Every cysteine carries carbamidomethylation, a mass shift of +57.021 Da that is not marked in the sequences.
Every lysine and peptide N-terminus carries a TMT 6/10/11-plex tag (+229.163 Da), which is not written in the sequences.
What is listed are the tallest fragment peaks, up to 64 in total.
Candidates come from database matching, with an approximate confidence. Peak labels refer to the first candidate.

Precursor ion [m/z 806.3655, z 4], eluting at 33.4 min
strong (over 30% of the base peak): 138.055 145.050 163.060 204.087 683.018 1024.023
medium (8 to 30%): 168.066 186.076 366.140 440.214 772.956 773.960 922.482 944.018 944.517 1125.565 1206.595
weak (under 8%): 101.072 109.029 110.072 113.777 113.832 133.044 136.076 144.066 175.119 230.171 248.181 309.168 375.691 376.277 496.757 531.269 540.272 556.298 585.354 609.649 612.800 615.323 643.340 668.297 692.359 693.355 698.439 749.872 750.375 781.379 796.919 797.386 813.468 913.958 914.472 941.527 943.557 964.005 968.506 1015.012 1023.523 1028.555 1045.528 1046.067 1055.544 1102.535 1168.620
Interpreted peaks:
m/z 110.072: Imm-H
m/z 136.076: Imm-Y
m/z 138.055: HexNAc fragment
m/z 144.066: HexNAc fragment
m/z 168.066: HexNAc-2H2O
m/z 175.119: y(1)
m/z 186.076: HexNAc-H2O
m/z 204.087: HexNAc
m/z 230.171: intact tag
m/z 366.140: HexHexNAc
m/z 375.691: b(4)^2
m/z 440.214: b(5)^2
m/z 496.757: b(6)^2
m/z 531.269: b(7)-H2O^2
m/z 540.272: b(7)^2
m/z 556.298: b(2)
m/z 612.800: b(8)-H2O^2
m/z 615.323: Y0^3
m/z 683.018: Y1^3
m/z 693.355: b(3)
m/z 750.375: b(4)
m/z 922.482: Y0^2
m/z 1024.023: Y1^2
m/z 1125.565: Y2^2
m/z 1206.595: Y3^2
Top hit: YYHGELSYLN[+1378.4757]VTR
Match confidence: highly likely
Modified residues: an N-glycan of composition HexNAc2Hex6 on N10
Formula: C134[13C]4H213N22[15N]O64
Calculated mass: 3221.4224 Da
Matched intensity: 59%
Protein: Cathepsin D (Ctsd, P24268)
Position in protein: 249-261
Protein's organism: Rattus norvegicus
Observed mass: 3221.433 Da
Order not fixed by the main ion series: Y1-Y2, Y8-T12

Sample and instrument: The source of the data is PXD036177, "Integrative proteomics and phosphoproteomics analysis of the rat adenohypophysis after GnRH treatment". The sample was prepared from Rattus norvegicus. Protease used: trypsin. Acquisition: HCD on Q Exactive HF.